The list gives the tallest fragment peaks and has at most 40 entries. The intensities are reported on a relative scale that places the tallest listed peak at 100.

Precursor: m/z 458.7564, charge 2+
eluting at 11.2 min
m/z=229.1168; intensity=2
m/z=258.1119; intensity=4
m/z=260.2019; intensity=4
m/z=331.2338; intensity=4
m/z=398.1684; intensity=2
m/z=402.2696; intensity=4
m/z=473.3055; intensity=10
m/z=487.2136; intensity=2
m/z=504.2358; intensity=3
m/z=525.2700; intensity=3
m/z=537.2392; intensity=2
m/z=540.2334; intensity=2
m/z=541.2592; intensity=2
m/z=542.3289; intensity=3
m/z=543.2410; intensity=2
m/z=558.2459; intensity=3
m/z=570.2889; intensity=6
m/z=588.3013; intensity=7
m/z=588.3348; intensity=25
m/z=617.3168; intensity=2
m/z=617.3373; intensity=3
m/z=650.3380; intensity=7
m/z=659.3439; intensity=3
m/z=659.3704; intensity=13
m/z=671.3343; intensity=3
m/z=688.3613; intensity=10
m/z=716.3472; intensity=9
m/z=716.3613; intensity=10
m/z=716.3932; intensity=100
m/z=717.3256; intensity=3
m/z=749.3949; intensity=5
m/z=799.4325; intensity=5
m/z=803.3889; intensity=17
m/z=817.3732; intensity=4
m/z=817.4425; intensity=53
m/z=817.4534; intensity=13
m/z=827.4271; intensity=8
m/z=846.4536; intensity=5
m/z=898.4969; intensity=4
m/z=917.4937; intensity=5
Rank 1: VTGAN[Deamidated]AAAIK
P(correct): 0.99
Modifications: deamidation on N5; Molecular formula: C39H69N11O14; Calculated mass: 915.5025 Da; Error: -4.7 ppm; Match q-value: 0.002; Measured neutral mass: 915.498 Da
Assignments: {"y3": 331.2338, "y4": 402.2696, "y5": 473.3055, "y6": 588.3348, "y7": 659.3704, "y8": 716.3932, "y9-H2O": 799.4325, "y9": 817.4425}

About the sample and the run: The digestion used trypsin. MS2 spectra: CID, acquired on autoflex.